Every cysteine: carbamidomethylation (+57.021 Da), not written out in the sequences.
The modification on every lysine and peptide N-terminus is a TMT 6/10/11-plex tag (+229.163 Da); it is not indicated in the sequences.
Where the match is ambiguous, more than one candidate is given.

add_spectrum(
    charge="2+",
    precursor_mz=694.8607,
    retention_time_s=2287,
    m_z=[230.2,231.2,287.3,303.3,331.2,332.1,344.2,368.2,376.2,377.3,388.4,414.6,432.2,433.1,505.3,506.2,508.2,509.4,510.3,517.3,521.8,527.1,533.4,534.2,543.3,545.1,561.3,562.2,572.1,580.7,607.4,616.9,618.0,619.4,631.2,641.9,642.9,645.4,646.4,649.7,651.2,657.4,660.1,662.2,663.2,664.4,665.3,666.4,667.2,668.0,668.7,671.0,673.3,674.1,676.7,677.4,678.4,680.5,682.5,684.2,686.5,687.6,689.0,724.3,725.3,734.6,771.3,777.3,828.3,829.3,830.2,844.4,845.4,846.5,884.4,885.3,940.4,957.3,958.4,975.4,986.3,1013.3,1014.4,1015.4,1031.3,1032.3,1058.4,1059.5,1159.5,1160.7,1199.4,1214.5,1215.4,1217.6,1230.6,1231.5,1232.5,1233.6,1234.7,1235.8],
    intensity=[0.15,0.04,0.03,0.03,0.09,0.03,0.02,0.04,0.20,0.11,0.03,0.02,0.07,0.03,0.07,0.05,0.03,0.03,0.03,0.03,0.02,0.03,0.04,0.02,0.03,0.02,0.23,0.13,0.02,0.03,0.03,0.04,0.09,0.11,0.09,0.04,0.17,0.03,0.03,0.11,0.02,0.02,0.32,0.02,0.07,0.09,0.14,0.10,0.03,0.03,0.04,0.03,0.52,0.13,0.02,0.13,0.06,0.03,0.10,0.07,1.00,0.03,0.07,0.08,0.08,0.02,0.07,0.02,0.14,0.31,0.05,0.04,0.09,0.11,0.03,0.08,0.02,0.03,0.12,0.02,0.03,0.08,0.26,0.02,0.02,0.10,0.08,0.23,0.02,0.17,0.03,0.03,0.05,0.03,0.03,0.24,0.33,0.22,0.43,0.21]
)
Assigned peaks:
* 303.3 = a1
* 331.2 = b1
* 376.2 = y1
* 432.2 = b2
* 433.1 = b2 isotope
* 505.3 = y2
* 533.4 = a3
* 543.3 = b3-H2O
* 561.3 = b3
* 665.3 = y3
* 724.3 = b4
* 828.3 = y4
* 884.4 = b5
* 940.4 = y5-NH3
* 957.3 = y5
* 1013.3 = b6
* 1058.4 = y6
Top hit: TTEYCEK
ID confidence: high
Theoretical neutral mass: 1387.7059 Da | Protein match: Biorientation of chromosomes in cell division protein 1-like 1 (Bod1l, E9Q6J5) | Location: 601-607 | Stretches of unproven order: none

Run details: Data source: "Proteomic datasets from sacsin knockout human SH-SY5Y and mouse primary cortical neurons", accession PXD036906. Sample species: Mus musculus. Proteolysis was carried out with trypsin. Fragmentation: CID. Low-resolution MS/MS; allow 0.5 m/z on fragment masses.